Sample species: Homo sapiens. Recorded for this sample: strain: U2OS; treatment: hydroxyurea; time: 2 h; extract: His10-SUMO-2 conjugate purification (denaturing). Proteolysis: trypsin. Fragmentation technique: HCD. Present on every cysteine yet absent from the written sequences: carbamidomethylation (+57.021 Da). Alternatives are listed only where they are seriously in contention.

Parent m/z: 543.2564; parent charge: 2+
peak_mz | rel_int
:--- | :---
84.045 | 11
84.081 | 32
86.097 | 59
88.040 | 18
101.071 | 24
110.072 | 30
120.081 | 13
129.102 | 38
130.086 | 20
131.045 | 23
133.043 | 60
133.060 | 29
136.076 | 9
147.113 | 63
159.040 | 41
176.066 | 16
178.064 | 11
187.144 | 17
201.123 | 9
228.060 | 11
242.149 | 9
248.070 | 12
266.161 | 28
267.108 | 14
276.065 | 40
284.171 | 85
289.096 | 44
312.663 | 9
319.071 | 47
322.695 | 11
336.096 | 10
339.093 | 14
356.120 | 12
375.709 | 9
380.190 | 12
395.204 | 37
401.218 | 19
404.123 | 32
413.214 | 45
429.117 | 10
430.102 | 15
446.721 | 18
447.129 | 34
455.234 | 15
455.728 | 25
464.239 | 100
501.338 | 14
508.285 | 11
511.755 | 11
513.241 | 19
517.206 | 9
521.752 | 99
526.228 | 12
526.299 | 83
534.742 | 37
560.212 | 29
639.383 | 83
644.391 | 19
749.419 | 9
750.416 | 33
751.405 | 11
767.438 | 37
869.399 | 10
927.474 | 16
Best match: [Carbamyl]-DCQLLEHK
Match confidence: 99%
Elemental formula: C44H72N14O16S
Monoisotopic mass: 1084.4971 Da
Explained intensity: 72%
Backbone bonds with an ion: 7 of 7
Order not shown by the fragments: none
Explained peaks:
- y1, 147.113
- y2, 284.171
- y3, 413.214
- y4, 526.299
- y5, 639.383
- y6, 767.438
- y7, 927.474
- y7(2+), 464.239
- b1, 159.040
- b2, 319.071
- b3, 447.129
- b4, 560.212
- y1-18, 129.102
- y1-17, 130.086
- y2-18, 266.161
- y3-18, 395.204
- y4-18, 508.285
- y6-17, 750.416
- y6-17(2+), 375.709
- y7-18(2+), 455.234
- y7-17(2+), 455.728
- b3-18, 429.117
- b3-17, 430.102
- a1, 131.045
- prec-17(2+), 534.742
- int(QL), 242.149
- int(EH), 267.108
- int(CQ), 289.096
- int(LEH), 380.190
- imm E-18, 84.045
- imm K-17, 84.081
- imm L/I, 86.097
- imm D, 88.040
- imm Q, 101.071
- imm H, 110.072
- imm C(cam), 133.043